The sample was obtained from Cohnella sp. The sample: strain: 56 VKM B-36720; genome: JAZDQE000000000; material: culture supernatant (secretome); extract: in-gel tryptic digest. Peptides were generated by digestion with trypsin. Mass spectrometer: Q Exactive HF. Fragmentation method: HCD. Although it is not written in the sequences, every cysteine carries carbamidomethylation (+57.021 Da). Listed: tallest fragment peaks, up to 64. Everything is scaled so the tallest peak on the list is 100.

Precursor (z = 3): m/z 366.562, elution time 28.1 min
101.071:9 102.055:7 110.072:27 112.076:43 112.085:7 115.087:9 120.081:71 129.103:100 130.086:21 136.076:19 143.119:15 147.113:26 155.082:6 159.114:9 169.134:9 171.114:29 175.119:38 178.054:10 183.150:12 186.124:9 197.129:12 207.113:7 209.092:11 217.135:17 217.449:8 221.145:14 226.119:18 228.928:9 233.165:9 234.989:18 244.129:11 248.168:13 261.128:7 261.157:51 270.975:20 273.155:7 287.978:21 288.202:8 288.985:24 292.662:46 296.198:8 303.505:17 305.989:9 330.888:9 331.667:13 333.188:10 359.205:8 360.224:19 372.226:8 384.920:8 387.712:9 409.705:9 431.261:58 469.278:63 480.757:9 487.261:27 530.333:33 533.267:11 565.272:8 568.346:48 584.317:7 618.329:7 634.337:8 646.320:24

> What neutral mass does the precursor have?
Neutral mass = 3 × (m/z − 1.00728) = 1096.664 Da.

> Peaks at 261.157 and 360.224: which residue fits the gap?
The gap comes to 99.067. The residue that fits is valine (V), residue mass 99.068.

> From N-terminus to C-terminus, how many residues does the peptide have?
It contains 11 residues.

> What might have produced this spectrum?
SGKPVVVAVNK 0.99

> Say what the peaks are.
y1 at 147.113, y2 at 261.157, y3 at 360.224, y4 at 431.261, y5 at 530.333, b3 at 273.155, b5 at 469.278, b6 at 568.346, y1-H2O at 129.103, y1-NH3 at 130.086, y2-NH3 at 244.129, int(PVV) at 296.198

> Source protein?
GTPase Der (der, A0ABT6THY6, Cohnella hashimotonis), residues 111 to 121.

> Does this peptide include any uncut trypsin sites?
There are none.